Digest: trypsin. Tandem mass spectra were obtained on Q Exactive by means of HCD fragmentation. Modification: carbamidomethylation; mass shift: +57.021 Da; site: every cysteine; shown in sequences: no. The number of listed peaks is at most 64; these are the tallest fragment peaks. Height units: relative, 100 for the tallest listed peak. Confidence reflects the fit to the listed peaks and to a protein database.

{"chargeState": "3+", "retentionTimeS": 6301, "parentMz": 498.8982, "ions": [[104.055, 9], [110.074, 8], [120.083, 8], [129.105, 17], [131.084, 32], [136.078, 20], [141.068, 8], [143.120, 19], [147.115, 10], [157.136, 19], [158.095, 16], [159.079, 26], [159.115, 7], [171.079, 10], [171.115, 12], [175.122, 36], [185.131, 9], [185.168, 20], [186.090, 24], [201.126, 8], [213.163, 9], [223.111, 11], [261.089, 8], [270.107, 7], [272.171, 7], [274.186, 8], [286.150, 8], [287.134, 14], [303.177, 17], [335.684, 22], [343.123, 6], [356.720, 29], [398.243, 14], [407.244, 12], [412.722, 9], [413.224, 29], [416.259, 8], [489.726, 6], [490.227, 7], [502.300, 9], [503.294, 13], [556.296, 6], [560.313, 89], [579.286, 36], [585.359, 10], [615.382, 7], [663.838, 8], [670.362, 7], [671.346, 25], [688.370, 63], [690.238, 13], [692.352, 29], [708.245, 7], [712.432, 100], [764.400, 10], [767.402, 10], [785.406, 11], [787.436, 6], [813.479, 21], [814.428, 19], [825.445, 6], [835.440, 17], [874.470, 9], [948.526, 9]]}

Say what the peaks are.
104.055 M immonium
131.084 a2
141.068 b2-H2O
158.095 y1-NH3
159.079 b2
175.122 y1
286.150 y2-NH3
303.177 y2
335.684 y6-H2O²⁺
343.123 b4-H2O
416.259 y3
503.294 y4
560.313 y5
670.362 y6-H2O
671.346 y6-NH3
688.370 y6
690.238 b7-H2O
708.245 b7
787.436 y7
874.470 y8

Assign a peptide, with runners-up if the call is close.
SASDMESVQGSIQR
Certainty: 0.99